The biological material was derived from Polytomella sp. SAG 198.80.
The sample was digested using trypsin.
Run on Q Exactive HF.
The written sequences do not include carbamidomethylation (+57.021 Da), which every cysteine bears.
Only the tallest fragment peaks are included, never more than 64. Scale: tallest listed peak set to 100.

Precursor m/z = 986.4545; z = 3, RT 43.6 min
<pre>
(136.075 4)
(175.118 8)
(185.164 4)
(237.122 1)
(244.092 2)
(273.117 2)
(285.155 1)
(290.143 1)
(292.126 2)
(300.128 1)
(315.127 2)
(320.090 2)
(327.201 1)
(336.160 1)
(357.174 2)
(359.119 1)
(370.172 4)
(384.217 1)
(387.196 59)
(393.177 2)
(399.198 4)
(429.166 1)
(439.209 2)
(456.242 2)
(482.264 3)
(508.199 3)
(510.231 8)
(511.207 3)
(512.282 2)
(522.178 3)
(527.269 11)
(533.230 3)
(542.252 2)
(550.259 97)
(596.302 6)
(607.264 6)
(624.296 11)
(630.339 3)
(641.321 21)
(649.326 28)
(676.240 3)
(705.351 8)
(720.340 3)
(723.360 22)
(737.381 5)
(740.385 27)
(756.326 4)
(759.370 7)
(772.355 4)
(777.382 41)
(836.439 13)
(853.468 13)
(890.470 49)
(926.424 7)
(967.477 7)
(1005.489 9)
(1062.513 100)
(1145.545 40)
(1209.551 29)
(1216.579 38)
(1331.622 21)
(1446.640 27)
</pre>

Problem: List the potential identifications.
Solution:
1. VIENANVIMATYQDDAM[Oxidation]GDIQVYPDR: 98%

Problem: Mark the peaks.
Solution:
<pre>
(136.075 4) [immonium Y]
(175.118 8) [y1]
(185.164 4) [a2]
(237.122 1) [unknown]
(244.092 2) [internal-EN]
(273.117 2) [y2-NH3]
(285.155 1) [internal-ANV]
(290.143 1) [y2]
(292.126 2) [internal-YQ]
(300.128 1) [internal-NAN]
(315.127 2) [internal-ENA]
(320.090 2) [internal-M[Oxidation]GD]
(327.201 1) [internal-NVI]
(336.160 1) [unknown]
(357.174 2) [internal-IEN]
(359.119 1) [internal-QDD]
(370.172 4) [y3-NH3]
(384.217 1) [unknown]
(387.196 59) [y3]
(393.177 2) [internal-TYQ]
(399.198 4) [internal-NANV]
(429.166 1) [unknown]
(439.209 2) [unknown]
(456.242 2) [b4]
(482.264 3) [unknown]
(508.199 3) [internal-TYQD]
(510.231 8) [unknown]
(511.207 3) [unknown]
(512.282 2) [unknown]
(522.178 3) [internal-YQDD]
(527.269 11) [unknown]
(533.230 3) [y4-NH3]
(542.252 2) [unknown]
(550.259 97) [y4]
(596.302 6) [unknown]
(607.264 6) [unknown]
(624.296 11) [b6-NH3]
(630.339 3) [unknown]
(641.321 21) [b6]
(649.326 28) [y5]
(676.240 3) [unknown]
(705.351 8) [unknown]
(720.340 3) [unknown]
(723.360 22) [b7-NH3]
(737.381 5) [unknown]
(740.385 27) [b7]
(756.326 4) [unknown]
(759.370 7) [y6-H2O]
(772.355 4) [unknown]
(777.382 41) [y6]
(836.439 13) [b8-NH3]
(853.468 13) [b8]
(890.470 49) [y7]
(926.424 7) [unknown]
(967.477 7) [b9-NH3]
(1005.489 9) [y8]
(1062.513 100) [y9]
(1145.545 40) [y10-CH4SO]
(1209.551 29) [y10]
(1216.579 38) [y11-CH4SO]
(1331.622 21) [y12-CH4SO]
(1446.640 27) [y13-CH4SO]
</pre>

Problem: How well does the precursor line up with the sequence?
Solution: The calculated m/z is 986.4600, so the error is -5.6 ppm.

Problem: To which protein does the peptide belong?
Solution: Elongation factor Tu, chloroplastic (PPAR00522_LOCUS3207, A0A6U0UDS7, Polytomella parva), residues 181 to 206.